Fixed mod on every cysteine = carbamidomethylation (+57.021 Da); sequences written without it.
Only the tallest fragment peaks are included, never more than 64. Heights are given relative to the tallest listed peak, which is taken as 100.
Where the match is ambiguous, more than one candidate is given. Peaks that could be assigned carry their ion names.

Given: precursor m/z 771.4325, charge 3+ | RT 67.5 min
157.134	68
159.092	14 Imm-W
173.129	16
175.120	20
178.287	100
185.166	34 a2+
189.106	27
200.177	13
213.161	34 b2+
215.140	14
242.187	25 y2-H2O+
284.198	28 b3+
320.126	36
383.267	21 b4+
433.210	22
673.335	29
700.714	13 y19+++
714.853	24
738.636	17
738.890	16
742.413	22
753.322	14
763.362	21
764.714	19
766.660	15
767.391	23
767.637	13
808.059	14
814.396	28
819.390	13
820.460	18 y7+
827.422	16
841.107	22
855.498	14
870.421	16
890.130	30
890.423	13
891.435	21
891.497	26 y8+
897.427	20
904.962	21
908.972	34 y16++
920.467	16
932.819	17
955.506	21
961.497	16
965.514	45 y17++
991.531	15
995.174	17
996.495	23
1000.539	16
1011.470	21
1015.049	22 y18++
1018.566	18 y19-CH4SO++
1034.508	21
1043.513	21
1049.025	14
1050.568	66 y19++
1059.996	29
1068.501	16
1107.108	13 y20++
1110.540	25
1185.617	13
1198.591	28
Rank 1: VLAVIGM[Oxidation]LHDKDIAGTLAW[Dioxidation]LK, 0.35

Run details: The sample was obtained from Escherichia coli. Proteolysis: trypsin. Acquired on Orbitrap Fusion Lumos with HCD.